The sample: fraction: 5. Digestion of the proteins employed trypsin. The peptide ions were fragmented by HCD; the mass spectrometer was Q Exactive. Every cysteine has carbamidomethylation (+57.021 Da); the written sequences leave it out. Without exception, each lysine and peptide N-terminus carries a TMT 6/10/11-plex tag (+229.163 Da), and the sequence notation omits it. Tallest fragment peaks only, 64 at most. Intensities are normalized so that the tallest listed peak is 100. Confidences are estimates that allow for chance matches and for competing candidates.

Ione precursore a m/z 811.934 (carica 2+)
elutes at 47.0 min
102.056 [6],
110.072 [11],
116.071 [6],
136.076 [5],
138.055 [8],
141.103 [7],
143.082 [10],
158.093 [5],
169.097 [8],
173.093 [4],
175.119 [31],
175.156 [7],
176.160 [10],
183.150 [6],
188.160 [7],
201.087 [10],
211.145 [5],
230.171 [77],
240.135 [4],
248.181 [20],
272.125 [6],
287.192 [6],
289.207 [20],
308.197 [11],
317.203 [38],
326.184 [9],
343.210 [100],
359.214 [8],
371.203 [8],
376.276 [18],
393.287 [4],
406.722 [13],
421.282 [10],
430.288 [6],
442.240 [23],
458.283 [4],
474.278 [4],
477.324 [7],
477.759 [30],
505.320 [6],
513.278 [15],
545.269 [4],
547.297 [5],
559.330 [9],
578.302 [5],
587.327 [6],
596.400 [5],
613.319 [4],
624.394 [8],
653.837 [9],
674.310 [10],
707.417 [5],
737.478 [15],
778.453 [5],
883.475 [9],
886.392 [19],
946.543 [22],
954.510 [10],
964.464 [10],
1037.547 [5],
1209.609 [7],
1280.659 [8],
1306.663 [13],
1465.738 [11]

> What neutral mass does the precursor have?
Result 1621.853 Da; calc: (m/z − 1.00728) × 2.

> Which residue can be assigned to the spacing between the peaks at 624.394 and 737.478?
The difference is 113.084, which corresponds to leucine or isoleucine (L/I), residue mass 113.084.

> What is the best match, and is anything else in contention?
SPPIIPDESDPAR (0.99)

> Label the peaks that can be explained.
{"imm E": 102.056, "y1-NH3": 158.093, "y1": 175.119, "tag ion": 230.171, "a1": 289.207, "int(PPI)": 308.197, "b1": 317.203, "y3-NH3": 326.184, "y3": 343.210, "int(PPII)": 421.282, "y5": 545.269, "a4": 596.400, "b4": 624.394, "y12++": 653.837, "y6": 674.310, "b5": 737.478, "y8": 886.392, "y11": 1209.609, "b10": 1280.659, "y12": 1306.663}

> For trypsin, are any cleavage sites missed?
Missed cleavages: none.